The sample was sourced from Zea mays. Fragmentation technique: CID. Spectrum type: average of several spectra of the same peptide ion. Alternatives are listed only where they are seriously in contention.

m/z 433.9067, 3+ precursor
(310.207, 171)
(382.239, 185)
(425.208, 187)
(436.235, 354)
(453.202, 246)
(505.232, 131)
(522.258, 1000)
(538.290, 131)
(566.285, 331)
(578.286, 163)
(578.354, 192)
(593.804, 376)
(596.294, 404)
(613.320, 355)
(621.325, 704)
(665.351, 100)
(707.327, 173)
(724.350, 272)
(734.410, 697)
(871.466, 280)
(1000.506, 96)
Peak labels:
425.208: y3
522.258: y4
621.325: y5
734.410: y6
871.466: y7
436.235: y7^2
1000.506: y8
593.804: y10^2
566.285: b5
505.232: y4-17
538.290: a5
310.207: int. IVP
453.202: int. SVEH
Top candidate: LSVEHIVPSYR - confident
PTMs: none
Formula: C59H94N16O17
Monoisotopic mass: 1298.6983 Da
Backbone bonds with an ion: 7 of 10